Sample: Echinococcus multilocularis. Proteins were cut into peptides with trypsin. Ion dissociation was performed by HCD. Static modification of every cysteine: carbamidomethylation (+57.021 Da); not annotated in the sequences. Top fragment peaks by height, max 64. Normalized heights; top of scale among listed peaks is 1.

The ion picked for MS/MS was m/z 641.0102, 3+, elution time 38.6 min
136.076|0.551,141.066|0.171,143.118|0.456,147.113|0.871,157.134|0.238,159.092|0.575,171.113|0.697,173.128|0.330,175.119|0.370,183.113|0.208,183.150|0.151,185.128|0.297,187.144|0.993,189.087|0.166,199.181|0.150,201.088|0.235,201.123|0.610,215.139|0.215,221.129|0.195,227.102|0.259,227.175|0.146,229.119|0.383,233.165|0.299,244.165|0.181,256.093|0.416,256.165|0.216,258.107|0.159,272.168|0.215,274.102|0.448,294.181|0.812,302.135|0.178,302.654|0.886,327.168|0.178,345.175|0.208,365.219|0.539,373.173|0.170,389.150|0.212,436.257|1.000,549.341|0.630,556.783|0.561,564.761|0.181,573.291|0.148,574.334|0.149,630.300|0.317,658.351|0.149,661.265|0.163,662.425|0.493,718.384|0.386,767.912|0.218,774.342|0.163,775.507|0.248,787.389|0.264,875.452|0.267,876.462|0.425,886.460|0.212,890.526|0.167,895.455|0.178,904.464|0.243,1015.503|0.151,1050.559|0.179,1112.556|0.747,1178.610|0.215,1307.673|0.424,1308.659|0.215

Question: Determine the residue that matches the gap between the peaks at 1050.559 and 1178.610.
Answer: The interval measures 128.051 and matches glutamine (Q), residue mass 128.059.

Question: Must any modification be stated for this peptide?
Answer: The answer is no.

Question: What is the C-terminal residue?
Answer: Lysine (K).

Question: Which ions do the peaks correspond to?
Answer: 147.113 (y1); 294.181 (y2); 365.219 (y3); 183.113 (y3^2); 436.257 (y4); 549.341 (y5); 662.425 (y6); 775.507 (y7); 890.526 (y8); 1050.559 (y9); 1178.610 (y10); 1307.673 (y11); 718.384 (y12^2); 767.912 (y13^2); 904.464 (y16^2); 171.113 (b2); 630.300 (b11^2); 895.455 (y16-H2O^2); 564.761 (b10-H2O^2); 143.118 (a2); 244.165 (a3); 256.093 (internal GTD-H2O); 256.165 (internal IAA); 274.102 (internal GTD); 373.173 (internal GTDV); 389.150 (internal CDL)

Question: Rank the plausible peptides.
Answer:
1) IGTDVKEQCDLLIAAFK, probability 99%